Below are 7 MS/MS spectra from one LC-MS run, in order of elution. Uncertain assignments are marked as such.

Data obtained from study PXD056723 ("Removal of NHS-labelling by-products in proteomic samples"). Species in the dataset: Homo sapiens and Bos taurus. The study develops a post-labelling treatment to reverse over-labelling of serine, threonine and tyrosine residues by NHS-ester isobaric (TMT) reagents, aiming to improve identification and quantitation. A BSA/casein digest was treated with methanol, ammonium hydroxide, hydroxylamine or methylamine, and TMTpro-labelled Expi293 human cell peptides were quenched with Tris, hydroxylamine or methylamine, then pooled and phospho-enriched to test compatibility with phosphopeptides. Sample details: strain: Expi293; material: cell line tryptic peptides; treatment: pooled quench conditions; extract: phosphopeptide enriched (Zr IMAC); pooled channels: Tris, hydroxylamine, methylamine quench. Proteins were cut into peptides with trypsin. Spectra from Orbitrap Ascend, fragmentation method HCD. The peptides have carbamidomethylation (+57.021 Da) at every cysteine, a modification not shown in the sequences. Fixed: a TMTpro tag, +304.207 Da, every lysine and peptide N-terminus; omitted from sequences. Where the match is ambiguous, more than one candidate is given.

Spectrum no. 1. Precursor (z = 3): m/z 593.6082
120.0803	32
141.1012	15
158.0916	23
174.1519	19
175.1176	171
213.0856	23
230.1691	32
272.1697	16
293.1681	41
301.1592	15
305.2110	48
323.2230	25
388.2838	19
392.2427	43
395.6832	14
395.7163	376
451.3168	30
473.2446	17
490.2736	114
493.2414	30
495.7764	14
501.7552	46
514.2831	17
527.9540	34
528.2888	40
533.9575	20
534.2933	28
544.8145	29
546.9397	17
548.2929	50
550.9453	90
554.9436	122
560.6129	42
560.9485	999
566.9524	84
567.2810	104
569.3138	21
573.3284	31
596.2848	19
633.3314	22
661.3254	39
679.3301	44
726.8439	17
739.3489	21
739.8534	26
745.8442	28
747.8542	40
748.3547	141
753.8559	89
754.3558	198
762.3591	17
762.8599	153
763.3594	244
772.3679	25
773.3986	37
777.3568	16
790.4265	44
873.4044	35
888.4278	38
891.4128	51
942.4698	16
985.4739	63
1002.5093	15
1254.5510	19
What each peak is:
mz,ion
175.12,y1 +R
490.27,y4 +PAF
790.43,y7 +SGR
395.72,y7(2+)
1002.51,y9 +PD
501.76,y9(2+)
567.28,y10(2+) +M
392.24,b1 +S
158.09,y1-NH3
473.24,y4-NH3
773.40,y7-NH3
888.43,y8-NH3
985.47,y9-NH3
493.24,y9-NH3(2+)
548.29,b3-H3PO4
679.33,b4-H3PO4
891.41,b6-H3PO4
596.28,b9-H3PO4(2+)
560.95,prec-H3PO4(3+)
213.09,internal PD
301.16,internal SGR
120.08,immonium F
305.21,intact tag
Sequence: SSS(+79.97)MPDSGRPAFR - tentative, 60%; alternatively SS(+79.97)SMPDSGRPAFR - doubtful, 35%
Localization is not certain.
Taxon: Homo sapiens

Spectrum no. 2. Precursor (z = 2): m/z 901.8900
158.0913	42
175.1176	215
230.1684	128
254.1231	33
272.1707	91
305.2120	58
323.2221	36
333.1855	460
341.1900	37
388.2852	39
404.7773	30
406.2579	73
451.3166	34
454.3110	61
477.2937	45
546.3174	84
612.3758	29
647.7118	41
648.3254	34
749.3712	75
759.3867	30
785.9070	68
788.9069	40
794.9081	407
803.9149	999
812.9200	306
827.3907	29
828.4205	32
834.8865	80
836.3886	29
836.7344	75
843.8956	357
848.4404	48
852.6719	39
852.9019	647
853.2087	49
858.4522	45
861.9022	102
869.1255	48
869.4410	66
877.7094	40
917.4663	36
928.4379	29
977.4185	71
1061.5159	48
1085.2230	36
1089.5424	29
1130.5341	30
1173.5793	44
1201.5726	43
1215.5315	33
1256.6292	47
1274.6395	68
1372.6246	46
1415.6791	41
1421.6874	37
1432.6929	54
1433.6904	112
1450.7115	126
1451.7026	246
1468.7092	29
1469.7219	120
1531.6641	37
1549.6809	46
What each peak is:
mz,ion
175.12,y1 +R
333.19,y3 +GT
648.33,y6 +SLD
749.37,y7 +T
848.44,y8 +V
406.26,b1 +T
477.29,b2 +A
158.09,y1-NH3
917.47,y9-H3PO4
1061.52,y11-H3PO4
546.32,b3-H3PO4
1372.62,b11-H3PO4
852.90,prec-H3PO4(2+)
305.21,intact tag
Sequence: TAS(+79.97)GSS(+79.97)VTSLDGTR - leaning, 75%; alternatively TAS(+79.97)GS(+79.97)SVTSLDGTR - doubtful, 25%
Localization is not certain.
Taxon: Homo sapiens

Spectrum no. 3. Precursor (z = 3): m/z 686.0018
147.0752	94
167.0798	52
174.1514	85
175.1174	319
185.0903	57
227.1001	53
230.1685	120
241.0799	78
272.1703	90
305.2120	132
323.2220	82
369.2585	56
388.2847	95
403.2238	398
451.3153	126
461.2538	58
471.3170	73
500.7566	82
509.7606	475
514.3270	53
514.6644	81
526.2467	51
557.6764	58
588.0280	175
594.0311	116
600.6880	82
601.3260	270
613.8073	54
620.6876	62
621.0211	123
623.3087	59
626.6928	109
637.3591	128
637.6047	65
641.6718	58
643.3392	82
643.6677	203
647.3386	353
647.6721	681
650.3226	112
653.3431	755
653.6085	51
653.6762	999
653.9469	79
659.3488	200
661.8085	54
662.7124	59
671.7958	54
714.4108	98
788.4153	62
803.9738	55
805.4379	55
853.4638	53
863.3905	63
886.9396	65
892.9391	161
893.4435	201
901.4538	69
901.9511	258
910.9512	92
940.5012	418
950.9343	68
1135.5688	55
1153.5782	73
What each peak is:
mz,ion
175.12,y1 +R
601.33,y5
714.41,y6 +L
940.50,y8 +PE
805.44,b5
403.22,b5(2+)
671.80,b10(2+)
1153.58,y11-H3PO4
788.42,b5-NH3
509.76,b8-H3PO4(2+)
653.34,prec-H3PO4(3+)
305.21,intact tag
653.68,prec-H3PO4(3+)+i
Sequence: RATGDGSS(+79.97)PELPSLER - fairly confident, 85%; alternatively RATGDGS(+79.97)SPELPSLER - doubtful, 5%
Localization is not certain.
Chemical formula: C76[13C]7H140N23[15N]2O33P | Calculated monoisotopic mass: 2054.9959 Da

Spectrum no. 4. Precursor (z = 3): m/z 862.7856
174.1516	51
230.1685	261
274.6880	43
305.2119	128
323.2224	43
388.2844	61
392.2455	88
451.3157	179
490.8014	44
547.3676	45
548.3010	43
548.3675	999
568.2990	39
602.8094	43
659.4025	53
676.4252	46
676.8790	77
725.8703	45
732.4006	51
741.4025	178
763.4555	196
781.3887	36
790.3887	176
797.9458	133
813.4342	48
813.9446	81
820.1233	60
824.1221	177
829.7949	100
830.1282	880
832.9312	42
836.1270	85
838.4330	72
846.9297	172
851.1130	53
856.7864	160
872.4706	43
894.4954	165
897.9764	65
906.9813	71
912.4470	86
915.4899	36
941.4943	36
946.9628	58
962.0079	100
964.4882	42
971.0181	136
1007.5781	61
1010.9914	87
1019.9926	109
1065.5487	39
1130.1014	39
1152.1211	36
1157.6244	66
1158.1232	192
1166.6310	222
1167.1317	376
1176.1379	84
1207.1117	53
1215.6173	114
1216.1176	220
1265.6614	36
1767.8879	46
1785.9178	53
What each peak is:
mz,ion
451.32,y1 +K
548.37,y2 +P
274.69,y2(2+)
676.43,y3 +Q
763.46,y4 +S
894.50,y5 +M
1007.58,y6 +I
1265.66,y8 +EE
392.25,b1 +S
568.30,b5(2+)
725.87,b8(2+) +SVE
790.39,b9(2+) +E
846.93,b10(2+) +I
912.45,b11(2+) +M
1019.99,b13(2+) +SQ
659.40,y3-NH3
490.80,b4-H3PO4(2+)
602.81,b6-H2O(2+)
676.88,b8-H3PO4(2+)
741.40,b9-H3PO4(2+)
781.39,b9-H2O(2+)
797.95,b10-H3PO4(2+)
906.98,b12-H3PO4(2+)
946.96,b12-H2O(2+)
1010.99,b13-H2O(2+)
830.13,prec-H3PO4(3+)
856.79,prec-H2O(3+)
305.21,intact tag
Sequence: SSS(+79.97)KGSVEEIMSQPK - tentative, 45%; alternatively SS(+79.97)SKGSVEEIMSQPK - tentative, 45%; alternatively S(+79.97)SSKGSVEEIMSQPK - doubtful, 5%
Localization is not certain.
Taxon: Homo sapiens

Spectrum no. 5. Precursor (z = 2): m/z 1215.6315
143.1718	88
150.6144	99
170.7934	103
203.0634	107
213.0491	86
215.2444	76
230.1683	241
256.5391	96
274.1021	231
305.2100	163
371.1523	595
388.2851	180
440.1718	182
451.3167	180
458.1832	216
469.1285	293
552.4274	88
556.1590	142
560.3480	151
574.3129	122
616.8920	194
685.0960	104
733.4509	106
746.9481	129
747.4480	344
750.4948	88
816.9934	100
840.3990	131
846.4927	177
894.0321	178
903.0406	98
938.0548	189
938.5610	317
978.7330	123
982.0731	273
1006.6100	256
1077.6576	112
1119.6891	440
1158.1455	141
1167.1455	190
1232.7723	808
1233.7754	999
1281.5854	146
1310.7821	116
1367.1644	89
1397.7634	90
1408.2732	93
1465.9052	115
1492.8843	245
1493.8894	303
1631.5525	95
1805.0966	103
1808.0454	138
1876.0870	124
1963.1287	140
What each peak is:
mz,ion
469.13,y4
556.16,y5 +S
574.31,b3 +GPD
1006.61,b4 +K
1119.69,b5 +L
1232.77,b6 +L
1492.88,b8 +PY
746.95,b8(2+)
938.05,b12(2+)
203.06,y2-H3PO4
274.10,y3-H3PO4
371.15,y4-H3PO4
458.18,y5-H3PO4
840.40,y9-H3PO4
894.03,b11-NH3(2+)
305.21,intact tag
938.56,b12(2+)+i
1233.78,b6+i
1493.89,b8+i
Sequence: GPDKLLPYPTLASPAS(+79.97)D - confident, 98%
Chemical formula: C95[13C]14H175N20[15N]4O35P | Calculated monoisotopic mass: 2429.2740 Da | Taxon: Homo sapiens

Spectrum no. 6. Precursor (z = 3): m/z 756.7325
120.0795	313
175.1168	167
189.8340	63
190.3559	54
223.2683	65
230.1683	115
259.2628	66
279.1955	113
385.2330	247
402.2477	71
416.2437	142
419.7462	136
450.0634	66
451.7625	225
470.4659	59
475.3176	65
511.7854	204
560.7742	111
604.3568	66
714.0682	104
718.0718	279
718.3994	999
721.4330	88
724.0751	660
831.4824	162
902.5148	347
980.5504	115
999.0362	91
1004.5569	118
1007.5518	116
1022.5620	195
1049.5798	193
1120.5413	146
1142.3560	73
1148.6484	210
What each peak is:
mz,ion
175.12,y1 +R
279.20,y4(2+) +ILR
385.23,y6(2+) +PD
1120.54,y9 +PSS(+79.97)
560.77,y9(2+)
475.32,b2 +GI
604.36,b3 +E
718.40,b4 +N
831.48,b5 +L
902.51,b6 +A
1049.58,b7 +F
1148.65,b8 +V
419.75,y7-H3PO4(2+)
1022.56,y9-H3PO4
511.79,y9-H3PO4(2+)
724.08,prec-H3PO4(3+)
120.08,immonium F
Sequence: GIENLAFVPSS(+79.97)PDILRR - fairly confident, 90%; alternatively GIENLAFVPS(+79.97)SPDILRR - doubtful, 5%
Localization is not certain.
Chemical formula: C92[13C]7H164N25[15N]2O31P | Calculated monoisotopic mass: 2267.2000 Da | Taxon: Homo sapiens

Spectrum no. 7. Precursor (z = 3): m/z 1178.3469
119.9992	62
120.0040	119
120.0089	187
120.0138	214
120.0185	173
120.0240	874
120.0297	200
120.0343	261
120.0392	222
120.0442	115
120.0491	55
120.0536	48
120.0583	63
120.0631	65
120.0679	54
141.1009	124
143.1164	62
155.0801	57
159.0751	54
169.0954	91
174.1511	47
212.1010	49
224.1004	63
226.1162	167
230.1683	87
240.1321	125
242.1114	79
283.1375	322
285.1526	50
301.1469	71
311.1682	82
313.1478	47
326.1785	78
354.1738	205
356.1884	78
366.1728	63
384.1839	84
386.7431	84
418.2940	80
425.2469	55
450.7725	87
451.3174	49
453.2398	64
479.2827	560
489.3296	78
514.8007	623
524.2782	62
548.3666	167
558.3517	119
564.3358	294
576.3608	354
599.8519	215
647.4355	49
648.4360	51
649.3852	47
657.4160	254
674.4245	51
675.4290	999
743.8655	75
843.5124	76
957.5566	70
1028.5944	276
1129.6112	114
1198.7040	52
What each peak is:
mz,ion
451.32,y1 +K
418.29,b1 +I
576.36,b3 +SA
675.43,b4 +V
843.51,b6 +PA
957.56,b7 +N
1028.59,b8 +A
558.35,b3-H2O
657.42,b4-H2O
548.37,a3
647.44,a4
283.14,internal PAN
313.15,internal TPN
354.17,internal PANA
Sequence: ISAVPANAFDSTPNLKGIFLRFNK - fairly confident, 90%
Chemical formula: C145[13C]21H265N35[15N]6O42 | Calculated monoisotopic mass: 3532.0387 Da